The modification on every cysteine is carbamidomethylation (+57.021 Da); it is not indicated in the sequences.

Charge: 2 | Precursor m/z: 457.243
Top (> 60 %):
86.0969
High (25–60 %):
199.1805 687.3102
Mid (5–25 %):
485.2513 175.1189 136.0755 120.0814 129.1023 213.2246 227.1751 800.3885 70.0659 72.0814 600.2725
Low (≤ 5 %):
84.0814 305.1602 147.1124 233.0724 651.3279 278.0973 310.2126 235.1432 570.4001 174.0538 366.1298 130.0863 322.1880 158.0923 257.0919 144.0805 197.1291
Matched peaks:
175.1189 → y1+ +R
322.1880 → y2+ +F
485.2513 → y3+ +Y
600.2725 → y4+ +D
687.3102 → y5+ +S
800.3885 → y6+ +L
227.1751 → b2+ +LL
158.0923 → y1-NH3+
305.1602 → y2-NH3+
199.1805 → a2+
366.1298 → internal-SDY
86.0969 → immonium L/I
120.0814 → immonium F
136.0755 → immonium Y
Call: LLSDYFR - 99%
PTMs: none
Molecular formula: C43H64N10O12
Calculated monoisotopic mass: 912.4705 Da
Intensity explained: 82%
Bonds covered: 6 of 6
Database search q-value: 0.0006
Protein match: ENPP1-3/EXOG-like endonuclease/phosphodiesterase domain-containing protein (DPMN_104842, A0A9D4HG39)
Order not fixed by the main ion series: none

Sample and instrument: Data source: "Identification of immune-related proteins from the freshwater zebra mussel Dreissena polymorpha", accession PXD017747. organism=Dreissena polymorpha. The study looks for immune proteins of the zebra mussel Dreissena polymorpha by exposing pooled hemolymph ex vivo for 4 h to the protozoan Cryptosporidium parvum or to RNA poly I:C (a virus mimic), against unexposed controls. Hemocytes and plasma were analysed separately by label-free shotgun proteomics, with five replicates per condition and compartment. Digestion enzyme: trypsin. Run on Q Exactive HF.